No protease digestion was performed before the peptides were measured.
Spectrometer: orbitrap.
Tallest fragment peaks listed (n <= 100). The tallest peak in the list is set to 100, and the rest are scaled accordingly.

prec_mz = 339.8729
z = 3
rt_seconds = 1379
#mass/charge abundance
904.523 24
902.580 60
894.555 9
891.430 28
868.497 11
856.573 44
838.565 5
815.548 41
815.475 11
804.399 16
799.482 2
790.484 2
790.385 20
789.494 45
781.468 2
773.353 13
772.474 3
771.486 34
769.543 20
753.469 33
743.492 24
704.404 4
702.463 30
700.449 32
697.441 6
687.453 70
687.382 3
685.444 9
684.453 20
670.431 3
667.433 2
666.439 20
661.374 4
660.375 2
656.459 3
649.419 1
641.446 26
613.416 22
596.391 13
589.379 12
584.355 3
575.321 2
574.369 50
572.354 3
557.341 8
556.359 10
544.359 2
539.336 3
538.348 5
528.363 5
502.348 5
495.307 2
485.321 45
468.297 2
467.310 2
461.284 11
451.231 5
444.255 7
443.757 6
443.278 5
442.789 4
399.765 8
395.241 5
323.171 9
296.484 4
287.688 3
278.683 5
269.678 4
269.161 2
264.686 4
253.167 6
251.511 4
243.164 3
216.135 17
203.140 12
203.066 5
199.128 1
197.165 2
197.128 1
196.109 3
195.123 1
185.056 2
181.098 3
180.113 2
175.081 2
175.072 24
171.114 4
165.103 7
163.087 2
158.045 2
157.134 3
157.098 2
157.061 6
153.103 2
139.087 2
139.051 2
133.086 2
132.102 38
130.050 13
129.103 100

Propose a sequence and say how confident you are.
- DSKIRSKAL 0.99

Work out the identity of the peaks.
y1	132.102
y2	203.140
y5	574.369
y5++	287.688
y6	687.453
y7	815.548
y8	902.580
b2	203.066
b6	687.382
b7	815.475
b8++	443.757
y5-H2O	556.359
y5-NH3	557.341
y5-H2O++	278.683
y6-NH3	670.431
y7-NH3++	399.765
y8-H2O++	442.789
y8-NH3++	443.278
b2-H2O	185.056
b8-H2O	868.497
a2	175.072
internal SKIR	485.321

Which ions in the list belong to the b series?
b2, b6, b7 and b8.

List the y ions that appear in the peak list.
y1, y2, y5, y6, y7 and y8.

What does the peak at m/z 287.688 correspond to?
The signal at m/z 287.688 is annotated y5++: the last 5 residues (RSKAL), charge 2+.